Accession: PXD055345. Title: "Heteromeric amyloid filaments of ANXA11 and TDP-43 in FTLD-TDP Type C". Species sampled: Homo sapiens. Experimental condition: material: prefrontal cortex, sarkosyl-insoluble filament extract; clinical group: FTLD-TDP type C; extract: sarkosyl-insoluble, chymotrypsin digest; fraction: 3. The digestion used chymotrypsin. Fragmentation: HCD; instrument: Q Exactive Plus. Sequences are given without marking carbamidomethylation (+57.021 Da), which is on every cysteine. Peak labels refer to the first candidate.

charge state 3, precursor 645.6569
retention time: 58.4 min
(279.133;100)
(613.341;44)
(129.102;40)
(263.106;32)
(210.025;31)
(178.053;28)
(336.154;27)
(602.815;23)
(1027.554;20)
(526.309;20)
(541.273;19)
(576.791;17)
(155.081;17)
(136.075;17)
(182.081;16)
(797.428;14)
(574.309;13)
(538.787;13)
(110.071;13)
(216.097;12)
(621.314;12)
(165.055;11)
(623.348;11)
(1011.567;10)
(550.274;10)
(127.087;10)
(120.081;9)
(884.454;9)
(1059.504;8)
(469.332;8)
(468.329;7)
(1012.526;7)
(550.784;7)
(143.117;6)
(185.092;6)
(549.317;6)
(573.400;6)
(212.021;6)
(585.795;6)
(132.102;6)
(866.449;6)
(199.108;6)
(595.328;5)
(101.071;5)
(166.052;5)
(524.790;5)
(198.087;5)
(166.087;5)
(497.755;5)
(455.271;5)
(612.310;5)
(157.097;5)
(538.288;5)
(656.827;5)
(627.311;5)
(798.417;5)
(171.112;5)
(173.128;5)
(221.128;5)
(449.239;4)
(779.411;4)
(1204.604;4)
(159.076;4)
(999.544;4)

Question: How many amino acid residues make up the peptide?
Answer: Its length is 20 residues.

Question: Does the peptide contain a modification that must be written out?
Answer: No, none to report.

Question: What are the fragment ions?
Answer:
ion	m/z
Q immonium	101.071
internal-GP-CO	127.087
Y immonium	136.075
internal-LG-CO	143.117
internal-GP	155.081
internal-SP-CO	157.097
internal-AS	159.076
internal-LG	171.112
y1	182.081
internal-SP	185.092
internal-SQ-H2O	198.087
internal-SQ	216.097
y2	279.133
y3	336.154
y4	449.239
b4	455.271
b10-H2O 2+	497.755
b5	526.309
b11-H2O 2+	541.273
b11 2+	550.274
b12-H2O 2+	576.791
b12 2+	585.795
b6-H2O	595.328
b13-H2O 2+	612.310
b6	613.341
b13 2+	621.314
b14 2+	656.827
b8-H2O	779.411
b8	797.428
b9-H2O	866.449
b9	884.454

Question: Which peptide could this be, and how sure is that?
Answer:
* RGQLASPSSQSAAASSLGPY	0.99

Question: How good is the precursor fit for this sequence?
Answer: The computed m/z is 645.6571; the error is therefore -0.3 ppm.

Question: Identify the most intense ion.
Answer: What appears at m/z 279.133 is y2, namely the last 2 residues (PY), charge 1+.

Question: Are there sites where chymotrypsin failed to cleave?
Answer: After L4 and L17; 2 in total.